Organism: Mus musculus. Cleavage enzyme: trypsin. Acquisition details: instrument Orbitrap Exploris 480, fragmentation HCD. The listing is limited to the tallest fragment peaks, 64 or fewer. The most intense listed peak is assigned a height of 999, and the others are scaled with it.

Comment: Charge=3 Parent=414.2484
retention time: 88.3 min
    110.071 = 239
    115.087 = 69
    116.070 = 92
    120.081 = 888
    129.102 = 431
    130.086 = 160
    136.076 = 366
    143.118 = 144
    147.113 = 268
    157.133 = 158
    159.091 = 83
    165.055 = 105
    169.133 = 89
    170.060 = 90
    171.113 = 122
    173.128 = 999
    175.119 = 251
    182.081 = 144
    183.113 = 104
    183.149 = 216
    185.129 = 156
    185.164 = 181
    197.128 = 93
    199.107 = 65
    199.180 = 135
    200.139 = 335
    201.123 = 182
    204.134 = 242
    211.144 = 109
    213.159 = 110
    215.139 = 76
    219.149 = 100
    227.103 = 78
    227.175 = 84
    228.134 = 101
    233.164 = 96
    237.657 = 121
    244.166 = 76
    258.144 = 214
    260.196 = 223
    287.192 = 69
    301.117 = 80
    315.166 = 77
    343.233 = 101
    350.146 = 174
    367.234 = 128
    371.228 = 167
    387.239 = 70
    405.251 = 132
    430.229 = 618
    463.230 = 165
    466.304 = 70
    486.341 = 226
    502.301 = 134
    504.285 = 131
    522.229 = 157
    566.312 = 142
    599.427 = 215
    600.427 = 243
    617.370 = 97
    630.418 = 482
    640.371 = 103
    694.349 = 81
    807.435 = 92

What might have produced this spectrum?
1. YKLPVPLPEGK (confidence 0.99)

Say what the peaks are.
y1-H2O = 129.102; y1-NH3 = 130.086; Imm-Y = 136.076; y1 = 147.113; y2 = 204.134; y3-H2O = 315.166; b3-H2O = 387.239; b3 = 405.251; y4 = 430.229; b4 = 502.301; y6 = 640.371

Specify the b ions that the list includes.
b3 and b4.

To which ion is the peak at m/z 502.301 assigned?
At m/z 502.301 the ion is b4, which denotes the first 4 residues (YKLP), charge 1+.